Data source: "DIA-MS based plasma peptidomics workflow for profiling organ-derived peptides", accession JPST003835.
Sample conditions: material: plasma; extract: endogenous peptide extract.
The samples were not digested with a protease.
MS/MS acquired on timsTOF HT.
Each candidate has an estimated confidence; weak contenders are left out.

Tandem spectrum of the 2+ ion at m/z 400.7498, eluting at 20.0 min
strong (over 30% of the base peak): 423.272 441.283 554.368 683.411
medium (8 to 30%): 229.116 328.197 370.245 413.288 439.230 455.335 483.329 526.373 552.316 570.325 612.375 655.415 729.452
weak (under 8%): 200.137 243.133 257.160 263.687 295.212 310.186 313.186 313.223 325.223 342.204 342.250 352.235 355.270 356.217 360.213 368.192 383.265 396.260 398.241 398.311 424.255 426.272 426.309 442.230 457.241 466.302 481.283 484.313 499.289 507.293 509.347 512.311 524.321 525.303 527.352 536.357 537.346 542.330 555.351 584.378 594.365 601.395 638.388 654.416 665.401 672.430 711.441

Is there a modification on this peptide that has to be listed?
Negative.

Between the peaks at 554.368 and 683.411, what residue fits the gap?
Peak-to-peak difference 129.043; matches glutamate (E), residue mass 129.043.

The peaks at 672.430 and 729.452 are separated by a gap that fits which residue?
The peaks are 57.022 apart, matching glycine (G) with residue mass 57.021.

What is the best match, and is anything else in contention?
AGAKIIEV 0.99

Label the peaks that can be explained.
229.116 [y2-18], 243.133 [int. IE], 257.160 [int. GAK], 310.186 [b4-18], 313.223 [int. AKI], 328.197 [b4], 342.204 [b7^2], 355.270 [int. KII], 356.217 [int. IIE], 360.213 [y3], 370.245 [int. GAKI], 413.288 [a5], 423.272 [b5-18], 424.255 [b5-17], 426.309 [int. AKII], 441.283 [b5], 484.313 [int. KIIE], 526.373 [a6], 536.357 [b6-18], 537.346 [b6-17], 554.368 [b6], 601.395 [y5], 654.416 [y6-18], 655.415 [a7], 665.401 [b7-18], 672.430 [y6], 683.411 [b7], 711.441 [y7-18], 729.452 [y7]

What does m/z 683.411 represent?
That peak, m/z 683.411, is b7: the first 7 residues (AGAKIIE), charge 1+.